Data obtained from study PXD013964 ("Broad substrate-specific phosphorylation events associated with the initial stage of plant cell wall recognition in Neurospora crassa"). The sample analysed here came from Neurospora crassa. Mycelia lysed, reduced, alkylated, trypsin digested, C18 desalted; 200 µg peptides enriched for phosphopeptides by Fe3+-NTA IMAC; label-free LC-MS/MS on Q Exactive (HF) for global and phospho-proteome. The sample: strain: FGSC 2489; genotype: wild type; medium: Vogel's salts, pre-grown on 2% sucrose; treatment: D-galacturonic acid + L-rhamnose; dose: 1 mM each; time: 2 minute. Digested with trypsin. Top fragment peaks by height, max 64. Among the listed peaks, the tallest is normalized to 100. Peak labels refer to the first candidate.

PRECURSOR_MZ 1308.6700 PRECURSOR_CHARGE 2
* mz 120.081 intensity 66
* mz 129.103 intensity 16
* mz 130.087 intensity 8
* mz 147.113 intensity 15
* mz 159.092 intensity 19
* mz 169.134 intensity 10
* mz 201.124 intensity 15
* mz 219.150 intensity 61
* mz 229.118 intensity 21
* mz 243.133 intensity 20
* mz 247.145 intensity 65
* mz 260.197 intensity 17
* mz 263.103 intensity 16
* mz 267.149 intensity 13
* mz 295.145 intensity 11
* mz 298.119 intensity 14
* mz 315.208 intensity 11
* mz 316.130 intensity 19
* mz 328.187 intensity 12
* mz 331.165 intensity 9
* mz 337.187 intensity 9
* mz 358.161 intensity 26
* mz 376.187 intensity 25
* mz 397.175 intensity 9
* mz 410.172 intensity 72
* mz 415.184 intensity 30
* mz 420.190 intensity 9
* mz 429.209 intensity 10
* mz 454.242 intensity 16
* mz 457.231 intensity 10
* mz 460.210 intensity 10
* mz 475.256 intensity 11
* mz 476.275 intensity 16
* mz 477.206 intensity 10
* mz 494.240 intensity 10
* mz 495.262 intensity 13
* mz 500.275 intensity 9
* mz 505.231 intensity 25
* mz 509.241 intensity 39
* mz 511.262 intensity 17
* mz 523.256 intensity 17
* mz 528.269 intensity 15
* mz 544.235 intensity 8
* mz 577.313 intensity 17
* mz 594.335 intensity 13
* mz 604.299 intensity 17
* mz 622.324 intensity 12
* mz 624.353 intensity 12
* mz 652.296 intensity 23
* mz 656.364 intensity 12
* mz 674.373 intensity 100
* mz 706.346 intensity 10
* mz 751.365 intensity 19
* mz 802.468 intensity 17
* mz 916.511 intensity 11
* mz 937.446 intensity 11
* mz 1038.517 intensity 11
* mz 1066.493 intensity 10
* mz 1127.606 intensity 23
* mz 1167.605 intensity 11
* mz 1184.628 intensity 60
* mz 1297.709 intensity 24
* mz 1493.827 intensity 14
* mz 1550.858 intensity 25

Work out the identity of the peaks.
147.113 [y1 +K], 260.197 [y2 +I], 476.275 [y4 +SE], 674.373 [y6 +PT], 802.468 [y7 +K], 916.511 [y8 +N], 1127.606 [y10 +PN], 1184.628 [y11 +G], 1297.709 [y12 +L], 1493.827 [y14 +PV], 1550.858 [y15 +G], 247.145 [b2 +VF], 509.241 [b4 +FD], 622.324 [b5 +L], 751.365 [b6 +E], 937.446 [b7 +W], 1066.493 [b8 +E], 129.103 [y1-H2O], 130.087 [y1-NH3], 656.364 [y6-H2O], 1167.605 [y11-NH3], 219.150 [a2], 201.124 [int(DL-CO)], 229.118 [int(DL)], 243.133 [int(LE)], 263.103 [int(FD)], 267.149 [int(FF-CO)], 295.145 [int(FF)], 298.119 [int(EW-H2O)], 316.130 [int(EW)], 358.161 [int(DLE)], 376.187 [int(FDL)], 410.172 [int(FFD)], 415.184 [int(PTSE)], 454.242 [int(PNNK)], 505.231 [int(FDLE)], 523.256 [int(FFDL)], 528.269 [int(PTSEI)], 120.081 [immonium F], 159.092 [immonium W]

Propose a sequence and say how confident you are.
1) VFFDLEWEGPVLGPNNKPTSEIK 99%

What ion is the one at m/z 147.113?
The identity of the m/z 147.113 peak is y1: the last residue (K), charge 1+.

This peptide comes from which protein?
Peptidyl-prolyl cis-trans isomerase, mitochondrial (csr-1, P10255), residues 47 to 69.